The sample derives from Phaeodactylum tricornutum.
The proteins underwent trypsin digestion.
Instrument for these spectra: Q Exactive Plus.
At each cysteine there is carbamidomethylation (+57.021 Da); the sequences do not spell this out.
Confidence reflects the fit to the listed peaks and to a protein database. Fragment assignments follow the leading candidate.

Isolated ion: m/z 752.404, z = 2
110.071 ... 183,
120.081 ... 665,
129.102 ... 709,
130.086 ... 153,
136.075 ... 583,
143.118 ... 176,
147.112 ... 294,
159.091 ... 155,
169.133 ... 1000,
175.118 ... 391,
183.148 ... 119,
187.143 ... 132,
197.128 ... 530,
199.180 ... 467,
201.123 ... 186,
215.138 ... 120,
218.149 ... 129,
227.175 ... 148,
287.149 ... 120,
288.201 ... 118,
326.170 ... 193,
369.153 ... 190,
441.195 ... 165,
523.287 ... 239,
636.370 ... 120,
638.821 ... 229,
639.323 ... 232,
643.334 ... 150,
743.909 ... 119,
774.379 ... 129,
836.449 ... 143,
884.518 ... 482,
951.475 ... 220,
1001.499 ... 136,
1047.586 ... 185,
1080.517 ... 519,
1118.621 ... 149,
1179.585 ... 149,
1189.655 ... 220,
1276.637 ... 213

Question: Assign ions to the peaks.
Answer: 136.075 Y immonium | 884.518 y8 | 175.118 y1 | 1189.655 y11 | 369.153 b3-17 | 1047.586 y9 | 159.091 W immonium | 1118.621 y10 | 287.149 a2 | 288.201 y2

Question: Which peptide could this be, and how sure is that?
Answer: QWAAYGEVLPTIR
P(correct): 0.99
Could also be: none found

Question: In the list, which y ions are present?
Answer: y1, y2, y8, y9, y10 and y11.

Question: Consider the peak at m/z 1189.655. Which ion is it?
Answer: The identity of the m/z 1189.655 peak is y11: the last 11 residues (AAYGEVLPTIR), charge 1+.

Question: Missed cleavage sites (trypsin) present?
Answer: Count: 0.